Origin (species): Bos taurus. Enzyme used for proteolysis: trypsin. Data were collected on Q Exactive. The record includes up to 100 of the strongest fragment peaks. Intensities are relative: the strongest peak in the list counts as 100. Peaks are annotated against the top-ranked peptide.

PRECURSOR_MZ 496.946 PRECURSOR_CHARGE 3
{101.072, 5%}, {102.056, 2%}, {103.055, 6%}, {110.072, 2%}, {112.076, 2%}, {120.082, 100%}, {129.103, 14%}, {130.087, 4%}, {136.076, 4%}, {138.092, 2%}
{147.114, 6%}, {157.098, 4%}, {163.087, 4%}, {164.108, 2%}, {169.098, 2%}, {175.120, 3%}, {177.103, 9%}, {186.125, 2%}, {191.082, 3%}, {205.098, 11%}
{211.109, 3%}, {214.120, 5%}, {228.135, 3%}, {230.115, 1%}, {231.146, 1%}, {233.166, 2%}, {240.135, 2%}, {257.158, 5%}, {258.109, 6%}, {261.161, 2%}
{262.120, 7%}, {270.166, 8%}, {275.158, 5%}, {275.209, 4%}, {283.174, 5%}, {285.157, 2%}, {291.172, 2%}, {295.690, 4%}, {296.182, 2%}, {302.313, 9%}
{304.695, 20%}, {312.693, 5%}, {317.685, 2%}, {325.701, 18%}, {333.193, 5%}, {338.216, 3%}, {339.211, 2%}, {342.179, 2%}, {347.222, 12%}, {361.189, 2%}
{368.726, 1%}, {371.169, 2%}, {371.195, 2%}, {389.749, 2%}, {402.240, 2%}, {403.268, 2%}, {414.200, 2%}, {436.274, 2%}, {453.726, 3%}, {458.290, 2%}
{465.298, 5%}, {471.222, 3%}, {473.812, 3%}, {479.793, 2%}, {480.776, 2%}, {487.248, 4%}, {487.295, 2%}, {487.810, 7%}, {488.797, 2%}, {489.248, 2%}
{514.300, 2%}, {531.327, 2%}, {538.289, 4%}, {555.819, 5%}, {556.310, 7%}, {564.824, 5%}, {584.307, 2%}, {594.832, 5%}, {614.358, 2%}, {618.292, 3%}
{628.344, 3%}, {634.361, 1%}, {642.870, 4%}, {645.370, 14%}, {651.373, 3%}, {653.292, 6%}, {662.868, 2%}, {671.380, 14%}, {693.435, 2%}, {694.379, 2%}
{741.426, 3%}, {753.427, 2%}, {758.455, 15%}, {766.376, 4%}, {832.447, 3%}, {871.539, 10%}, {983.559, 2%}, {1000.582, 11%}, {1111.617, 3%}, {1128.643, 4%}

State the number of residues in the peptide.
13 amino acid residues.

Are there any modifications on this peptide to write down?
No, none to report.

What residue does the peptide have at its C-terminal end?
K = lysine.

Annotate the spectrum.
101.072 → Q immonium
102.056 → E immonium
120.082 → F immonium
129.103 → y1-H2O
130.087 → y1-NH3
147.114 → y1
157.098 → int GV
177.103 → a2
205.098 → b2
214.120 → int GGV
228.135 → int VQ
230.115 → int QE-CO
258.109 → int QE
262.120 → b3
275.209 → y2
285.157 → int GVQ
333.193 → a4
342.179 → int GGVQ
361.189 → b4
371.169 → int NQQ
371.195 → int QEL
403.268 → y3
414.200 → int GVQE
436.274 → y7²⁺
489.248 → b5
514.300 → y4-NH3
531.327 → y4
555.819 → y9-H2O²⁺
556.310 → y9-NH3²⁺
564.824 → y9²⁺
614.358 → y10²⁺
618.292 → b6
628.344 → y5-NH3
634.361 → y11-NH3²⁺
642.870 → y11²⁺
645.370 → y5
662.868 → y12-NH3²⁺
671.380 → y12²⁺
741.426 → y6-NH3
758.455 → y6
871.539 → y7
983.559 → y8-NH3
1000.582 → y8
1111.617 → y9-NH3
1128.643 → y9

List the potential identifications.
#1 FGGVQELLNQQKK (prob. 0.99)